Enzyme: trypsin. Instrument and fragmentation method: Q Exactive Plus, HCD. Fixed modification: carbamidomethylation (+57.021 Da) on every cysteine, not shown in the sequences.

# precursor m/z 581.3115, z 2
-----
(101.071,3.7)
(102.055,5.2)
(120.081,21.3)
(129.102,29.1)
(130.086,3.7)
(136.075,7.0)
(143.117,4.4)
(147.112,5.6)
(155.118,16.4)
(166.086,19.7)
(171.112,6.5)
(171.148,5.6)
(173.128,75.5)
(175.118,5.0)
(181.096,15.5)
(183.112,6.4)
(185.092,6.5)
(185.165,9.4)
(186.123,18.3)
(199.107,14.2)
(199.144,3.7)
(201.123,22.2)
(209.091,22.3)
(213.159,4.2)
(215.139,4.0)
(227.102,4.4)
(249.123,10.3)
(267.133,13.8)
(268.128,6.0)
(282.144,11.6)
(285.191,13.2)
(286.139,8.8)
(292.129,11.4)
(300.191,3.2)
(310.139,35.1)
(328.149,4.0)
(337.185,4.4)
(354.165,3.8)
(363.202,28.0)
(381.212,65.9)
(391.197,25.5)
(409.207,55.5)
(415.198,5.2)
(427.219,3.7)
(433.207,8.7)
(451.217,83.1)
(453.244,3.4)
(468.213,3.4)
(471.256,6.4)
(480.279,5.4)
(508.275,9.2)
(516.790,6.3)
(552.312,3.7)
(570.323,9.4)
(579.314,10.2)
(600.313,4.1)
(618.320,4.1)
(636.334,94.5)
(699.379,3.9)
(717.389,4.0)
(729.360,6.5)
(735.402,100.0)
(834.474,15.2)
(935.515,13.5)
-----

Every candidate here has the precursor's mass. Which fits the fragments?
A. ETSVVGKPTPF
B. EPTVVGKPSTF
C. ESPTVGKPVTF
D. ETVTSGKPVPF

B; EPTVVGKPSTF.

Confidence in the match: firm, 99%
Interpreted peaks: a(1) 102.055 | F immonium 120.081 | y(1) 166.086 | VV-CO internal 171.148 | TV-CO internal 173.128 | TV-H2O internal 183.112 | PS internal 185.092 | GK internal 186.123 | a(2) 199.107 | VV internal 199.144 | TV internal 201.123 | b(2)-H2O 209.091 | b(2) 227.102 | y(2)-H2O 249.123 | y(2) 267.133 | PST-H2O internal 268.128 | VGK internal 285.191 | PST internal 286.139 | TVV internal 300.191 | b(3)-H2O 310.139 | b(3) 328.149 | y(3) 354.165 | b(4)-H2O 409.207 | b(4) 427.219 | y(4)-H2O 433.207 | y(4) 451.217 | b(5)-H2O 508.275 | y(10)(2+) 516.790 | y(5) 579.314 | y(6)-H2O 618.320 | y(6) 636.334 | y(7)-H2O 717.389 | y(7) 735.402 | y(8) 834.474 | y(9) 935.515